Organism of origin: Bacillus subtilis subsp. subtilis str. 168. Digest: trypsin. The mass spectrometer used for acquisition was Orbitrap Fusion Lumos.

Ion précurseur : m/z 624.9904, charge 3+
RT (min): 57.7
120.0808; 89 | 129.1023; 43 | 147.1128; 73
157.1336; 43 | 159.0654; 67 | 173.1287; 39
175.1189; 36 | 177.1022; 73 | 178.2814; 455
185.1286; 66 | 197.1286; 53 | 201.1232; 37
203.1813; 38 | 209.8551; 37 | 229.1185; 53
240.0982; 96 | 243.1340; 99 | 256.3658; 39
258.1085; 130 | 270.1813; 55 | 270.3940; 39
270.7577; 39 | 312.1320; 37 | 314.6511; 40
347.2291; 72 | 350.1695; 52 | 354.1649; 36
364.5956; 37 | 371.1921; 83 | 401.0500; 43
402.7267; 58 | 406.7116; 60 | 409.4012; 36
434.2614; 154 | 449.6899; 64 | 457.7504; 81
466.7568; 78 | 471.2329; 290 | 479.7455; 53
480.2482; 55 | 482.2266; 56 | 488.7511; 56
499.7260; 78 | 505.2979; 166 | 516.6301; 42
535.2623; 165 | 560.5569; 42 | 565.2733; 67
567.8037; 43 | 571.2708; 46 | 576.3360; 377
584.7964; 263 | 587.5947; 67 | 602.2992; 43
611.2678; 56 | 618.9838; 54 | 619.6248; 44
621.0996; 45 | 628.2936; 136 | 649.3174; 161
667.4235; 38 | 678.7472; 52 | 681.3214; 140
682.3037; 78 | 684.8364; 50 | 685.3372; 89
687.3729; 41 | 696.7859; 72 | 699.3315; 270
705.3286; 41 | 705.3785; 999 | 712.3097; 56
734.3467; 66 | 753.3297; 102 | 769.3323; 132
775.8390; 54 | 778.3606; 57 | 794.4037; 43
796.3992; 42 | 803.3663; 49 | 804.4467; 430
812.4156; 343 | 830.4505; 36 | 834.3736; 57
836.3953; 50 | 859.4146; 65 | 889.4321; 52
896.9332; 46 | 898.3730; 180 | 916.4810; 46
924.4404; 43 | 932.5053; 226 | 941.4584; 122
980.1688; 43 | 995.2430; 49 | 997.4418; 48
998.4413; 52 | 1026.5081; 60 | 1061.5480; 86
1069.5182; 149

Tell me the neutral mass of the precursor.
The m/z less the proton mass (1.00728), all multiplied by 3, is 1871.949 Da.

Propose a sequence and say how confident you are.
QLEQEALEQVEAASSLK [0.95]

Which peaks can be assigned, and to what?
y1-H2O+ at 129.1023 | y1+ at 147.1128 | int. AL-CO at 157.1336 | int. SL-CO at 173.1287 | int. AL at 185.1286 | int. SL at 201.1232 | int. VE at 229.1185 | int. EQ-H2O at 240.0982 | int. LE at 243.1340 | int. EQ at 258.1085 | y3+ at 347.2291 | b3-NH3+ at 354.1649 | b3+ at 371.1921 | y8++ at 402.7267 | y4+ at 434.2614 | y9-H2O++ at 457.7504 | y9++ at 466.7568 | b4-NH3+ at 482.2266 | y5+ at 505.2979 | y6+ at 576.3360 | b5-NH3+ at 611.2678 | p-H2O+++ at 618.9838 | b5+ at 628.2936 | b6-H2O+ at 681.3214 | b6-NH3+ at 682.3037 | y7-H2O+ at 687.3729 | b6+ at 699.3315 | y7+ at 705.3785 | b7-H2O+ at 794.4037 | y8+ at 804.4467 | b7+ at 812.4156 | b8-NH3+ at 924.4404 | y9+ at 932.5053 | b8+ at 941.4584 | y10+ at 1061.5480 | b9+ at 1069.5182

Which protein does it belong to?
Phenylalanine--tRNA ligase alpha subunit (pheS, P17921), residues 7 to 23.

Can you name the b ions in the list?
b3, b5, b6, b7, b8 and b9.

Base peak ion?
The m/z 705.3785 peak is y7+, meaning the last 7 residues (EAASSLK), charge 1+.

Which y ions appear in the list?
y1, y3, y4, y5, y6, y7, y8, y9 and y10.